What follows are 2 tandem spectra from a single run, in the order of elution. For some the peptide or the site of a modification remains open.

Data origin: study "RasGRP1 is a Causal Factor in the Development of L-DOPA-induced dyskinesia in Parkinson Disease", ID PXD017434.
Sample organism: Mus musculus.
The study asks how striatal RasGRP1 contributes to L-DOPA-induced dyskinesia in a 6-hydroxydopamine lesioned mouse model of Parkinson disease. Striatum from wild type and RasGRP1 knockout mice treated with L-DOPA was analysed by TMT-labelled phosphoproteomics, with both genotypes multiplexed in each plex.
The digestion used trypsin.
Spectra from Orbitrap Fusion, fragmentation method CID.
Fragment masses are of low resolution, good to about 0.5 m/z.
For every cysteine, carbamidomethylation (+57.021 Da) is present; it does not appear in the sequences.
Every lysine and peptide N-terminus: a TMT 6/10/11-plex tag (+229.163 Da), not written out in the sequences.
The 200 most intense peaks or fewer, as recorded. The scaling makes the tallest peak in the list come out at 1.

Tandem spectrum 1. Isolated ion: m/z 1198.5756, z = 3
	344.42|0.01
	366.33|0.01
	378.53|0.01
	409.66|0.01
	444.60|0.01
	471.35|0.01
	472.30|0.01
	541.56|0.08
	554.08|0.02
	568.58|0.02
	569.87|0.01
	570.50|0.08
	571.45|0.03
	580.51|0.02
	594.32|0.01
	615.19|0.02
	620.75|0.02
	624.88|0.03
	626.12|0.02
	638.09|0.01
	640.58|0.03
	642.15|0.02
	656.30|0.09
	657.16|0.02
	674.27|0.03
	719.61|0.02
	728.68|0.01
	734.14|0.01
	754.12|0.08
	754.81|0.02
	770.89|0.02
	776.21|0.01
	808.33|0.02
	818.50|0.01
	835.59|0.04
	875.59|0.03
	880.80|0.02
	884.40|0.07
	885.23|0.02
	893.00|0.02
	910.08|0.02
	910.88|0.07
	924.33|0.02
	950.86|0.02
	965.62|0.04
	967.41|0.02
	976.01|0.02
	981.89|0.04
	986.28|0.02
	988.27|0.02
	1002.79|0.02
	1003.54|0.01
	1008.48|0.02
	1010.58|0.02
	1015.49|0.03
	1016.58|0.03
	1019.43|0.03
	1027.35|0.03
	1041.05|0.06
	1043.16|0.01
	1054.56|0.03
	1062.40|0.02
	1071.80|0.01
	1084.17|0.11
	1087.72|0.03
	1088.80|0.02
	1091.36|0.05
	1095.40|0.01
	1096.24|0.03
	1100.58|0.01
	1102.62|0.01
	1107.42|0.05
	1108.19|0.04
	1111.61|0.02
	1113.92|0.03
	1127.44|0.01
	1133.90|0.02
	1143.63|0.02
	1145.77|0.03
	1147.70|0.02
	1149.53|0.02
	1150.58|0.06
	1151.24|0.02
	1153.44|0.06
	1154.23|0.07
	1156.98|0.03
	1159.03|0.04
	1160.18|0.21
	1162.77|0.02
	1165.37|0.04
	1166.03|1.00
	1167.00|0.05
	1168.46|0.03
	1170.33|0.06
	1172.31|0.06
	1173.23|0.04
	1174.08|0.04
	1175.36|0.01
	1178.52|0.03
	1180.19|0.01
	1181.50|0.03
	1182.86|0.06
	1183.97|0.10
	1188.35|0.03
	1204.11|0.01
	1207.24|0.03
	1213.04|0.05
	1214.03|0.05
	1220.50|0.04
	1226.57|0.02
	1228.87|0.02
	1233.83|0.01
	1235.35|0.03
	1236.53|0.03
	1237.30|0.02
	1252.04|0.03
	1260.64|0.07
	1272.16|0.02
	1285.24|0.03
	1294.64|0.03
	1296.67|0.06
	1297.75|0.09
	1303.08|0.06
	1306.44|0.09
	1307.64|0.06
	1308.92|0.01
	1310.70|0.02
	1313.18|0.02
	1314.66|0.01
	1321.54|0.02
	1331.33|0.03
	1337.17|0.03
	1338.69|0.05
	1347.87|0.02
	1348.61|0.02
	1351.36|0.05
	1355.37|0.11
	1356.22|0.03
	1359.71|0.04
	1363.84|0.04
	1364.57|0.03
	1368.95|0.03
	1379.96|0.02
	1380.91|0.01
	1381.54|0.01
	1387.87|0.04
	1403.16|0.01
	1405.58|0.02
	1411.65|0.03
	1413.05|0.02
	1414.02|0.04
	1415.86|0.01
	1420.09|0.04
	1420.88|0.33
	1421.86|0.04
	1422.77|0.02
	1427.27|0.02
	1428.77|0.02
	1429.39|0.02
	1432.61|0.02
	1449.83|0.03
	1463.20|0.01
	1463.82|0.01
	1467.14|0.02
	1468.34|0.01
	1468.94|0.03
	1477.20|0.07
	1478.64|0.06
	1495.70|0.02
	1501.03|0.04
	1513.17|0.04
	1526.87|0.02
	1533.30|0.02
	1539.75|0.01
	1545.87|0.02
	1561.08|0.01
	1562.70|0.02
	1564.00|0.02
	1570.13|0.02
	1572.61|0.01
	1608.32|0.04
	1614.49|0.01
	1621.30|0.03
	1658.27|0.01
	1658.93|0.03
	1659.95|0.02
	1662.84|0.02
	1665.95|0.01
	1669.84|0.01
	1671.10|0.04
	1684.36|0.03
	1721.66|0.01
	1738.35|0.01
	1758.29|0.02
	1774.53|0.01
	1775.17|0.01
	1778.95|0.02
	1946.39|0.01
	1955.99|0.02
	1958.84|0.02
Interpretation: QNS[Phospho]DPTSEGPGPSPNPPSWVRPDNEAPPK isolated at M+1 [0.40] or QNSDPT[Phospho]SEGPGPSPNPPSWVRPDNEAPPK isolated at M+1 [0.20] or QNSDPTS[Phospho]EGPGPSPNPPSWVRPDNEAPPK isolated at M+1 [0.15] or QNSDPTSEGPGPS[Phospho]PNPPSWVRPDNEAPPK isolated at M+1 [0.10]
Localization is not certain.
Neutral mass: 3592.705 Da (M+1 peak)
Interpreted peaks (best match):
m/z 884.40: y6
m/z 1015.49: y16 2+
m/z 1213.04: y21 2+
m/z 1420.09: y25 2+
m/z 754.12: b4
m/z 1168.46: b8
m/z 1297.75: b22 2+
m/z 1355.37: b23 2+
m/z 656.30: b4-H3PO4
m/z 1306.44: b23-H3PO4 2+
m/z 1166.03: p-H3PO4 3+
m/z 657.16: b4-H3PO4 M+1
m/z 885.23: y6 M+1

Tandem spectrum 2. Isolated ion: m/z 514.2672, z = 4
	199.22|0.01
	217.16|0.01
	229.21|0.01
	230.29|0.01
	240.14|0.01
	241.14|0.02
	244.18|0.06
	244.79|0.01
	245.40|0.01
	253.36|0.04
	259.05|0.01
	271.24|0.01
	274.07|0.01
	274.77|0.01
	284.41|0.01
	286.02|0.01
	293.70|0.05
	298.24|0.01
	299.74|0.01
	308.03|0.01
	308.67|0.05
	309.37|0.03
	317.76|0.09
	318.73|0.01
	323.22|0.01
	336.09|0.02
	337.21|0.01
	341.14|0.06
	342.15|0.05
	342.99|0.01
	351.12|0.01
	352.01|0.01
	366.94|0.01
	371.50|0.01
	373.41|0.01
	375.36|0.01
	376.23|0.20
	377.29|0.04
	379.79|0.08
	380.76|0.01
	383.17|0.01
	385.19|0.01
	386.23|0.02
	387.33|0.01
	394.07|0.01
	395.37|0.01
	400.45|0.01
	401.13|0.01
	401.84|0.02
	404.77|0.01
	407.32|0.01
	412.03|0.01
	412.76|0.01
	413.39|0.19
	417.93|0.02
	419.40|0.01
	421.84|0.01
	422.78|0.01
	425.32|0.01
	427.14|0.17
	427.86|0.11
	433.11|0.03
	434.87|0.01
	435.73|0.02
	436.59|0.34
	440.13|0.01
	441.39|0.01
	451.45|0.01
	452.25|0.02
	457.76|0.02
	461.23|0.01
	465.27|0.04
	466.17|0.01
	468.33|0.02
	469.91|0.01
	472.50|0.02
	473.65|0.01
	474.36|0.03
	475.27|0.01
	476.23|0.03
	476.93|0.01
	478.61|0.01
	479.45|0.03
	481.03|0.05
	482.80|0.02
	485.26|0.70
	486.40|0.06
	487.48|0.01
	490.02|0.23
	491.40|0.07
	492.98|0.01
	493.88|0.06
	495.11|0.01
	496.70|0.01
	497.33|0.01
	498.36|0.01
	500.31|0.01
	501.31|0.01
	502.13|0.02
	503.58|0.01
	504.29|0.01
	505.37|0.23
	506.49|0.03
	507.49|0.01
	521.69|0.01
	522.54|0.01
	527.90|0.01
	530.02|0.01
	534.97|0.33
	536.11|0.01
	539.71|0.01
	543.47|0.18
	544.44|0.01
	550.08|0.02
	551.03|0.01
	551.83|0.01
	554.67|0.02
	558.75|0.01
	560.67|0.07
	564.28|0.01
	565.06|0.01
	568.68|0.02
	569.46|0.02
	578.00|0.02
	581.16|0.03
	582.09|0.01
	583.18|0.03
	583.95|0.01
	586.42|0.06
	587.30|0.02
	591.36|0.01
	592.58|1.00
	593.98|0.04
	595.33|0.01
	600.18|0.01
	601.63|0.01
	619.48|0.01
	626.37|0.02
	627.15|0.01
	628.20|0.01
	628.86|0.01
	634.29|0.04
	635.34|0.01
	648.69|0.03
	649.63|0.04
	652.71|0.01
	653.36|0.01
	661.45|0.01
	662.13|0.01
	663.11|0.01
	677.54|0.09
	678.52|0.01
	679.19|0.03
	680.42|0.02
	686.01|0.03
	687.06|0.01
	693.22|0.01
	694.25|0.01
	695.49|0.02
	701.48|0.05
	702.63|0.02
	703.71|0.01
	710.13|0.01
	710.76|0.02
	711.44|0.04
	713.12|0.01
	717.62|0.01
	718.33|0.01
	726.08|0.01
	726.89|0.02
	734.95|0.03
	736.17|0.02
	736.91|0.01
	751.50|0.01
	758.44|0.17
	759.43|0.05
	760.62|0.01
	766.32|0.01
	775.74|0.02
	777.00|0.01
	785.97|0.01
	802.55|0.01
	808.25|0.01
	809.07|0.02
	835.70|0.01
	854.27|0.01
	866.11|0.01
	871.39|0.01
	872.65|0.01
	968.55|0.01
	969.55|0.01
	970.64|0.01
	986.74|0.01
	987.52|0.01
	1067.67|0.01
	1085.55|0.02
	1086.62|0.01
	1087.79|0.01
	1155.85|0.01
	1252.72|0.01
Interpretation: GVVTN[Deamidated]GLDVS[Phospho]PAEEK [0.90]
Chemical formula: C80[13C]8H147N18[15N]2O33P
Bond coverage: 10 of 14
Neutral mass: 2053.040 Da
Residues the ladder does not order: G1-V2, V3-T4, V9-S10, P11-A12
Interpreted peaks:
m/z 376.23: y1
m/z 505.37: y2
m/z 634.29: y3
m/z 317.76: y3 2+
m/z 401.84: y5 2+
m/z 534.97: y7 2+
m/z 592.58: y8 2+
m/z 677.54: y10 2+
m/z 734.95: y11 2+
m/z 386.23: b2
m/z 586.42: b4
m/z 701.48: b5
m/z 758.44: b6
m/z 436.59: b7 2+
m/z 493.88: b8 2+
m/z 686.01: y11-H3PO4 2+
m/z 427.14: b7-H2O 2+
m/z 626.37: b11-H3PO4 2+
m/z 485.26: b3 or y6 2+
m/z 543.47: b9 2+ or y8-H3PO4 2+
m/z 490.02: p-H3PO4 4+
m/z 377.29: y1 M+1
m/z 387.33: b2 M+1
m/z 506.49: y2 M+1
m/z 587.30: b4 M+1
m/z 635.34: y3 M+1
m/z 702.63: b5 M+1
m/z 759.43: b6 M+1